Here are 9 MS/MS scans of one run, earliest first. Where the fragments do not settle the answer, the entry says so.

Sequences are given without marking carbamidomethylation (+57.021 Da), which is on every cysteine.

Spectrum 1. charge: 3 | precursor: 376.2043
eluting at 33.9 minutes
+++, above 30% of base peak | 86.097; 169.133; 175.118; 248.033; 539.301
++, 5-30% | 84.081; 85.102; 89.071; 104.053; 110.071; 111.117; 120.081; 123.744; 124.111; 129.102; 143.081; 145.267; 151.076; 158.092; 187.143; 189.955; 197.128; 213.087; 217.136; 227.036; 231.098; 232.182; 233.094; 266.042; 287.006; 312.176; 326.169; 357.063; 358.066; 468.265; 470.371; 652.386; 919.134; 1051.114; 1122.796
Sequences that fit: {"LMETLAGVHR": "99%"}
Explained intensity: 51%; Backbone bonds with an ion: 5 of 9; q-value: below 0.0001; Residues the ladder does not order: L1-T4, G7-V8
Peak labels: {"L/I immonium": 86.097, "y1+": 175.118, "y5+": 539.301, "y4+": 468.265, "H immonium": 110.071, "a2+": 217.136, "M immonium": 104.053, "y1-NH3+": 158.092, "y6+": 652.386, "y2+": 312.176, "internal ET-H2O": 213.087, "internal ET": 231.098}

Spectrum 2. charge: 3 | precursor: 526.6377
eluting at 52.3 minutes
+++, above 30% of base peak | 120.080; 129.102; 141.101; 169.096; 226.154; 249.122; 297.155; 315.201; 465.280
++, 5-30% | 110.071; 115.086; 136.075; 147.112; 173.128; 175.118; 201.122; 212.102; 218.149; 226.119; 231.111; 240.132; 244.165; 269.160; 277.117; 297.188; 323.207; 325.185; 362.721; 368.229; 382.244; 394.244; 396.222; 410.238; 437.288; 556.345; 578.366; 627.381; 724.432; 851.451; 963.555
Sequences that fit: {"EFLPKPAAPAGAIPKA": "90%"}
Explained intensity: 49%; Backbone bonds with an ion: 7 of 15; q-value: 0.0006; Residues the ladder does not order: E1-F2, L3-K5, P6-A8, G11-I13, K15-A16
Peak labels: {"y3+": 315.201, "F immonium": 120.080, "internal PKPAA": 465.280, "a2+": 249.122, "internal APAG": 297.155, "internal PAGAI": 410.238, "internal PAA": 240.132, "b2+": 277.117, "internal PAG": 226.119, "y6+": 556.345, "y2+": 218.149, "y8++": 362.721, "y7+": 627.381, "y2-NH3+": 201.122, "internal KPAA": 368.229, "internal PKPA": 394.244, "internal PKP": 323.207, "y8+": 724.432, "y11+": 963.555, "y3-H2O+": 297.188}

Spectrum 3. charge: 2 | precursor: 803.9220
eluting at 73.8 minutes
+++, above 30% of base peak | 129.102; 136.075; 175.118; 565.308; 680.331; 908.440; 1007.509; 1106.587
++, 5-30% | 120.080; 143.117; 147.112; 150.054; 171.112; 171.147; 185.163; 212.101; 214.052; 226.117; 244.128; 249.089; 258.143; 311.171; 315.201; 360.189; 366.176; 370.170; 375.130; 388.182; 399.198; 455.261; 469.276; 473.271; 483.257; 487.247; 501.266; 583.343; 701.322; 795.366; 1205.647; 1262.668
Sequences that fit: {"LGSSGVVVIDDSGVFR": "99%"}
Explained intensity: 62%; Backbone bonds with an ion: 11 of 15; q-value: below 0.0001; Residues the ladder does not order: L1-G2, S12-F15
Peak labels: {"y9+": 1007.509, "y10+": 1106.587, "y8+": 908.440, "y5+": 565.308, "y6+": 680.331, "y1+": 175.118, "y7+": 795.366, "b2+": 171.112, "F immonium": 120.080, "y11+": 1205.647, "y12+": 1262.668, "b6-H2O+": 483.257, "internal SGV": 244.128, "a6+": 473.271, "internal SGV-H2O": 226.117, "a2+": 143.117, "b3+": 258.143, "b6+": 501.266}

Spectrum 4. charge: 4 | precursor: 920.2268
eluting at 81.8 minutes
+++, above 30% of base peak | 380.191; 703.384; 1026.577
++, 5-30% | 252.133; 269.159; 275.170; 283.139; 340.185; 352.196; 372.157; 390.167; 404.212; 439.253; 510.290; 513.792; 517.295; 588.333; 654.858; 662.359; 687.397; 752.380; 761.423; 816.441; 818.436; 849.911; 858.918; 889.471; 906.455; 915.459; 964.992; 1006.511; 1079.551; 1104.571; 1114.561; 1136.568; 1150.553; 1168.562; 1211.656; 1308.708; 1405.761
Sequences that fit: {"ELM[+15.9949]VQVHDTVPHTVNIVTAGNPPGQPIEVALEAGK at M+1": "90%"}
Explained intensity: 88%; Backbone bonds with an ion: 16 of 34; Residues the ladder does not order: E1-M3, V4-V10, P11-N15, T18-G20, G24-Q25, P26-I27, A33-K35
Peak labels: {"y14++": 703.384, "y10+": 1026.577, "internal PPGQ": 380.191, "b16++": 915.459, "y13+": 1308.708, "b15++": 858.918, "internal PGQ": 283.139, "b10+": 1168.562, "y3+": 275.170, "b17++": 964.992, "b3-H2O+": 372.157, "y8+": 816.441, "b16-H2O++": 906.455, "b10-H2O+": 1150.553, "y14+": 1405.761, "b18-H2O++": 1006.511, "y6+": 588.333, "b15-H2O++": 849.911, "y10++": 513.792, "b21++": 1136.568, "internal PIE": 340.185, "y4+": 404.212, "b3+": 390.167, "y7+": 687.397, "internal PIEVA": 510.290, "internal PPG": 252.133, "b20++": 1079.551, "y12+": 1211.656, "y5+": 517.295, "internal PHTVNI": 662.359, "internal PIEV": 439.253, "y13++": 654.858}

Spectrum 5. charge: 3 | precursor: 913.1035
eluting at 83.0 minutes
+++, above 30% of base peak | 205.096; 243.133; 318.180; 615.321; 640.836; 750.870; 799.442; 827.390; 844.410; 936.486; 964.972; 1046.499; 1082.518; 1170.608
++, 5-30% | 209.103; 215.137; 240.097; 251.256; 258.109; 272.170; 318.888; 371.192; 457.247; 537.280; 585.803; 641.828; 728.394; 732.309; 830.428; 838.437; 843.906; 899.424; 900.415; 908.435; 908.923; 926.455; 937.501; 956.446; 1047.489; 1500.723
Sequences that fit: {"GFLEQAYLEWSDQPHHALGGQTPR": "99%"}
Explained intensity: 75%; Backbone bonds with an ion: 14 of 23; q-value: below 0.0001; Residues the ladder does not order: G1-F2, E4-A6, S11-Q13, G19-T22, P23-R24
Peak labels: {"y11+": 1170.608, "y9+": 936.486, "y8+": 799.442, "b2+": 205.096, "y17++": 964.972, "y14++": 750.870, "y18++": 1046.499, "internal LE": 243.133, "b3+": 318.180, "y6+": 615.321, "y15++ iso1": 844.410, "y12-H2O++": 640.836, "y15++": 843.906, "y2+": 272.170, "y16++": 908.435, "y11++": 585.803, "y16-H2O++": 899.424, "internal EQ-H2O": 240.097, "y7+": 728.394, "internal LE-CO": 215.137, "internal LEQ": 371.192, "y14+": 1500.723, "y10++": 537.280, "y17-NH3++": 956.446, "internal HA": 209.103, "internal EQ": 258.109}

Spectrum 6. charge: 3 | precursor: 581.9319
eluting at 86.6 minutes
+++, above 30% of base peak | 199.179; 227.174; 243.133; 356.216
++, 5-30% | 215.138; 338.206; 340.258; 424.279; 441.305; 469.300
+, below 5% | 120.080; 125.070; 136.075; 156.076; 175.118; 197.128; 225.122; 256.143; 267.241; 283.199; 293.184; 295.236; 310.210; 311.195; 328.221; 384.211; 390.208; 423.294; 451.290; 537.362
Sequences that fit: {"AESFNPIFMMADSGAR": "60%", "anything else": "40%"}
Peak labels: {"F immonium": 120.080, "y4+": 390.208, "y1+": 175.118}

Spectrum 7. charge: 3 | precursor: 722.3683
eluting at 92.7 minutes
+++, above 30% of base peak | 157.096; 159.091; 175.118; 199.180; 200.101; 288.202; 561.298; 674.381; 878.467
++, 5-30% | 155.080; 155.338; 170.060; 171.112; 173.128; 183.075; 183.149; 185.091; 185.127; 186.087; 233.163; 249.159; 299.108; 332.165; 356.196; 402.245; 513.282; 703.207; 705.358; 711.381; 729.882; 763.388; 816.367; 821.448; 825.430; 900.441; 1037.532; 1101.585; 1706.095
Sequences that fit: {"SPFYVLHGDLSAGFLSGELR": "90%"}
Explained intensity: 40%; Backbone bonds with an ion: 7 of 19; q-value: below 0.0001; Residues the ladder does not order: S1-P2, F3-A12, S16-E18
Peak labels: {"y1+": 175.118, "y5+": 561.298, "y6+": 674.381, "y2+": 288.202, "y8+": 878.467, "a2+": 157.096, "y7+": 821.448, "b2+": 185.091, "internal YVLH": 513.282}

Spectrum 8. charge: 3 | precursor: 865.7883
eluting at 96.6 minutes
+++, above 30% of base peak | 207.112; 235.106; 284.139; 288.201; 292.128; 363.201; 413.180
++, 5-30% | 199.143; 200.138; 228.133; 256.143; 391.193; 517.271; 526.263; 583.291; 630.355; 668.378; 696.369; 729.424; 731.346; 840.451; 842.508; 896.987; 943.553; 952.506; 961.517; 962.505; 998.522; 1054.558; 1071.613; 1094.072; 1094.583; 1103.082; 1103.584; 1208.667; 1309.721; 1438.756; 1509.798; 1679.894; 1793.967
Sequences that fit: {"YAGVPWELGLAETHQTLVLNDLR": "99%"}
Explained intensity: 93%; Backbone bonds with an ion: 18 of 22; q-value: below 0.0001; Residues the ladder does not order: Y1-A2, G9-L10, N20-D21, L22-R23
Peak labels: {"b3+": 292.128, "b2+": 235.106, "y2+": 288.201, "a4+": 363.201, "internal PWE": 413.180, "internal PW": 284.139, "a2+": 207.112, "y19++ iso1": 1103.584, "internal PW-CO": 256.143, "y13+": 1509.798, "y8+": 943.553, "y11+": 1309.721, "y10+": 1208.667, "y19++": 1103.082, "y15+": 1679.894, "y12+": 1438.756, "y9+": 1071.613, "y5+": 630.355, "y6+": 729.424, "y16++": 896.987, "y15++": 840.451, "y18++": 1054.558, "y17++": 961.517, "internal LN-CO": 200.138, "internal PWEL": 526.263, "y7+": 842.508, "y17-H2O++": 952.506, "b4+": 391.193, "internal LN": 228.133, "y4+": 517.271, "internal PWELGL": 696.369, "y19-H2O++": 1094.072}

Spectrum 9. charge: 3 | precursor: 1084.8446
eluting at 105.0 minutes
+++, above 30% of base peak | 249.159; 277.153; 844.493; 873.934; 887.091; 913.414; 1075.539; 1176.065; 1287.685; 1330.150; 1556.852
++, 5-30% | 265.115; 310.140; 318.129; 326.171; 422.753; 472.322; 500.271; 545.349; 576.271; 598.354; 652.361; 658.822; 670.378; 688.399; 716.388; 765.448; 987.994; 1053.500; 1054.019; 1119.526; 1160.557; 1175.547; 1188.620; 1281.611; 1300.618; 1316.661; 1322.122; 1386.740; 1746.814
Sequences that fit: {"LYTTDPPDLMMLDIWMPEMDGLETLRR": "90%"}
Explained intensity: 47%; Backbone bonds with an ion: 9 of 26; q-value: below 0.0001; Residues the ladder does not order: L1-Y2, T3-D5, P7-M10, L12-D13, I14-M16, P17-D20, G21-E23, T24-R27
Peak labels: {"y22++": 1330.150, "a2+": 249.159, "b2+": 277.153, "y7+": 844.493, "y14++": 873.934, "y21++": 1281.611, "y17++": 1053.500, "y7++": 422.753, "internal YT": 265.115, "b5-H2O+": 576.271, "y11+": 1316.661, "internal DPP": 310.140, "internal PDL": 326.171, "y16++": 987.994, "y11++": 658.822, "internal TTD": 318.129, "y4+": 545.349}

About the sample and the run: Species of origin: Nitrospira moscoviensis. Deep discovery proteomics of the nitrite-oxidizing bacterium Nitrospira moscoviensis grown on nitrite in a membrane bioreactor, to confirm expression of a genome-scale metabolic model. A soluble/whole-cell protein digest was split into 8 high pH reversed-phase fractions, and a membrane protein fraction was digested with five protease schemes; each was injected in duplicate. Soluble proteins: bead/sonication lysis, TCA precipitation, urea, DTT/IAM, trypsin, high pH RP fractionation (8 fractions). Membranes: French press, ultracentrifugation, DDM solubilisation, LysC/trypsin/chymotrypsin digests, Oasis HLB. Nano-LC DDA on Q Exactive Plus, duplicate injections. Digestion: trypsin.